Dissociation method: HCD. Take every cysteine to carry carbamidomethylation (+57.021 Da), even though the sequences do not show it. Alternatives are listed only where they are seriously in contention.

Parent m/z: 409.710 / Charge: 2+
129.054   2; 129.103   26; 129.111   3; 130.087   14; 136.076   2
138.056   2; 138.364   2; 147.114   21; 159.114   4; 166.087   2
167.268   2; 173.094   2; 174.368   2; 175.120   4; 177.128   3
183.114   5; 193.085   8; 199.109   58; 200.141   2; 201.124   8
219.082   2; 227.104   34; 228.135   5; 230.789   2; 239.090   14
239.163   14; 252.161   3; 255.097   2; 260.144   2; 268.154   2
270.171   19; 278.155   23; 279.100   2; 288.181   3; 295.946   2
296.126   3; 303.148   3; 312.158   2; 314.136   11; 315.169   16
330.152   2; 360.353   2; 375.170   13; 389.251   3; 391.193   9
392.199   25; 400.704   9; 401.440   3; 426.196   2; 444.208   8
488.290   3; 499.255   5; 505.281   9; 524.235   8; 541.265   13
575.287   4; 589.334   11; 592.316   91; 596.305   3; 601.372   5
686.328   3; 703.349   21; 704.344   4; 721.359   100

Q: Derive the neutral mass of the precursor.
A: From (m/z − 1.00728) × 2 we get 817.405 Da.

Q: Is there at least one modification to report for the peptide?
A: None.

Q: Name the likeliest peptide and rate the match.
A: PESLNMK
Match probability: 99%

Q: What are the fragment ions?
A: 129.103 -> y1-H2O; 130.087 -> y1-NH3; 147.114 -> y1; 183.114 -> int. SL-H2O; 199.109 -> a2; 200.141 -> int. LN-CO; 201.124 -> int. SL; 227.104 -> b2; 228.135 -> int. LN; 260.144 -> y2-H2O; 278.155 -> y2; 296.126 -> b3-H2O; 314.136 -> b3; 315.169 -> int. SLN; 375.170 -> y3-NH3; 392.199 -> y3; 400.704 -> parent-H2O^2+; 444.208 -> int. ESLN; 505.281 -> y4; 524.235 -> b5-NH3; 541.265 -> b5; 575.287 -> y5-NH3; 592.316 -> y5; 703.349 -> y6-H2O; 721.359 -> y6

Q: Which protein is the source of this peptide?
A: FAST kinase domain-containing protein 2, mitochondrial (FASTKD2, Q9NYY8), residues 448 to 454.

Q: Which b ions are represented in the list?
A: b2, b3 and b5.

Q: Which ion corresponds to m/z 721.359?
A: The peak at m/z 721.359 comes from y6, that is, the last 6 residues (ESLNMK), charge 1+.

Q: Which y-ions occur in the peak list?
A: y1, y2, y3, y4, y5 and y6.